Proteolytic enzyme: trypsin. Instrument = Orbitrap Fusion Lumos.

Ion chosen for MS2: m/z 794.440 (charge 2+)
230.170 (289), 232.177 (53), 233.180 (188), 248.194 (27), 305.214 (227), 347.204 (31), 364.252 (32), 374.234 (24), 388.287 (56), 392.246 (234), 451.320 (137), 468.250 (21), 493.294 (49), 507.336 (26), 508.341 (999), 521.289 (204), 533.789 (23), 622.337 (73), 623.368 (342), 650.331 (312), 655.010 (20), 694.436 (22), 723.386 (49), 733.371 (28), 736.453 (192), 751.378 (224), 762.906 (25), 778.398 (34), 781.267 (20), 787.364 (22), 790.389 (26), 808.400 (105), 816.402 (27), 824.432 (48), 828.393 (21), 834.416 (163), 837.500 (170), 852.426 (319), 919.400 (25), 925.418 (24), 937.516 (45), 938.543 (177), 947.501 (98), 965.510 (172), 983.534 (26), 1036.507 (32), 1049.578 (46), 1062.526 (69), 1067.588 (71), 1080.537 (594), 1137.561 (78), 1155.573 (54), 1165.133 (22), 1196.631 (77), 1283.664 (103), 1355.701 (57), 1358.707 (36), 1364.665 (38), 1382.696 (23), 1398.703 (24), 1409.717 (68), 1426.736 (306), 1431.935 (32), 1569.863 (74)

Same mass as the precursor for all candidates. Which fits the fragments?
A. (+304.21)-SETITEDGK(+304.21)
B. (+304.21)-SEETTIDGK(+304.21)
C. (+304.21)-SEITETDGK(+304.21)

B ((+304.21)-SEETTIDGK(+304.21)).

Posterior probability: 99%
Fragment assignments: whole tag 305.214, a1 364.252, b1 392.246, y1 451.320, a2 493.294, y2 508.341, b2 521.289, a3 622.337, y3 623.368, b3 650.331, a4 723.386, b4-H2O 733.371, y4 736.453, b4 751.378, a5 824.432, b5-H2O 834.416, y5 837.500, b5 852.426, a6 937.516, y6 938.543, b6-H2O 947.501, b6 965.510, y7-H2O 1049.578, b7-H2O 1062.526, y7 1067.588, b7 1080.537, b8 1137.561, y8 1196.631